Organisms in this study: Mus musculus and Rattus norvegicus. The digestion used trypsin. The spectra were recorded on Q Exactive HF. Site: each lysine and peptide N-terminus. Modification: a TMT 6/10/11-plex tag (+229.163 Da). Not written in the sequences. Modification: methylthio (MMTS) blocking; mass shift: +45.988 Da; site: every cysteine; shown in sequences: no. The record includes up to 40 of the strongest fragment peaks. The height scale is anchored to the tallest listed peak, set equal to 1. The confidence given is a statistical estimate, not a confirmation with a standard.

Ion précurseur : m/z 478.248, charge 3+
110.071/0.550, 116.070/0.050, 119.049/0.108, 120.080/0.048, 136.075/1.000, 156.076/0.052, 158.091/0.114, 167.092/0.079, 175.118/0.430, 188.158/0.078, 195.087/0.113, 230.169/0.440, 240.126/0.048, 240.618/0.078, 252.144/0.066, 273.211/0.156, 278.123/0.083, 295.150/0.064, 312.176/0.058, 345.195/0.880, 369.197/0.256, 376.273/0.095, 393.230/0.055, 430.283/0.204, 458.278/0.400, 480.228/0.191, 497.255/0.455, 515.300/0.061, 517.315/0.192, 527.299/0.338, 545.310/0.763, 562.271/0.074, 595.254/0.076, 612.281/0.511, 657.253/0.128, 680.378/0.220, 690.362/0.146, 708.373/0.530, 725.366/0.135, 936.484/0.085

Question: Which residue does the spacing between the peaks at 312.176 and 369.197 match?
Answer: The gap is 57.021, which matches glycine (G), residue mass 57.021.

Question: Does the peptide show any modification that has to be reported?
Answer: Modifications to report: none.

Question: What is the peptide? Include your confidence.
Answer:
1. DLSYLDQGHR - 0.99

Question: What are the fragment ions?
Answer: 110.071: imm. H; 136.075: imm. Y; 158.091: y1-NH3; 167.092: GH-CO internal; 175.118: y1; 195.087: GH internal; 230.169: whole tag; 240.618: y4-NH3^2+; 295.150: y2-NH3; 312.176: y2; 345.195: b1; 369.197: y3; 430.283: a2; 458.278: b2; 480.228: y4-NH3; 497.255: y4; 517.315: a3; 527.299: b3-H2O; 545.310: b3; 595.254: y5-NH3; 612.281: y5; 680.378: a4; 690.362: b4-H2O; 708.373: b4; 725.366: y6; 936.484: b6

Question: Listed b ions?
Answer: b1, b2, b3, b4 and b6.

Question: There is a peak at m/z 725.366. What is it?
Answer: The ion y6 accounts for m/z 725.366: the last 6 residues (LDQGHR), charge 1+.